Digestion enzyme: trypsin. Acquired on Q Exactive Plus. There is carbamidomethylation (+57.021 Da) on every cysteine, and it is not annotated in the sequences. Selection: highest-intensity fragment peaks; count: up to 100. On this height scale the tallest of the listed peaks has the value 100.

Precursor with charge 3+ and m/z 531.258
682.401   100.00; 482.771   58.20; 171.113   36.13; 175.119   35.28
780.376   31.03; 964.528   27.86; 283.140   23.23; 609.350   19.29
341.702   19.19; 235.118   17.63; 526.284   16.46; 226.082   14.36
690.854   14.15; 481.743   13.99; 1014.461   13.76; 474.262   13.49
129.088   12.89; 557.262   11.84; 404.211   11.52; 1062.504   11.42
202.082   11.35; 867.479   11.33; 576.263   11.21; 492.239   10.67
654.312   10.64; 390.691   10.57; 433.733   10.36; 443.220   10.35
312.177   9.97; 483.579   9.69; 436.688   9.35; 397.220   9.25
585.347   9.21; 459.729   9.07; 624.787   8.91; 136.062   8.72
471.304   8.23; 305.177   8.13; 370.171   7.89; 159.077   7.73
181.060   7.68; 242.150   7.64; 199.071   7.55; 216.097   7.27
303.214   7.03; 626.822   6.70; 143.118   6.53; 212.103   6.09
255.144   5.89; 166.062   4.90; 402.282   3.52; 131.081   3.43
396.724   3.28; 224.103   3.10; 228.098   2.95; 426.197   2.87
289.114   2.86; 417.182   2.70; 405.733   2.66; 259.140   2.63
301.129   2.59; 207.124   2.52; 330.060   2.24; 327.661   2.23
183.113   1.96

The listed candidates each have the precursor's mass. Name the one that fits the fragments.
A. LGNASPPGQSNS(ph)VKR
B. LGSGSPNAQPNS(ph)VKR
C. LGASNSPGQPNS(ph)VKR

C; LGASNSPGQPNS(ph)VKR. The counts of b and y ions that match are 6 for A, 6 for B and 9 for C.

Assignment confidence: 99%
Ion assignments:
682.401,y6-H3PO4
482.771,y9-H3PO4++
171.113,b2
175.119,y1
780.376,y6
964.528,y9-H3PO4
283.140,int(PGQ)
341.702,y6-H3PO4++
526.284,y10-H3PO4++
690.854,y14-H3PO4++
1062.504,y9
202.082,int(SN)
867.479,y8-H3PO4
390.691,y6++
443.220,b5
585.347,y5-H3PO4
471.304,y4-H3PO4
370.171,int(SPGQ)
159.077,int(AS)
242.150,b3
216.097,int(GAS)
303.214,y2
626.822,y12-H3PO4++
143.118,a2
212.103,int(PN)
402.282,y3
131.081,int(AS-CO)
426.197,b5-NH3
289.114,int(SNS)
405.733,y7-H3PO4++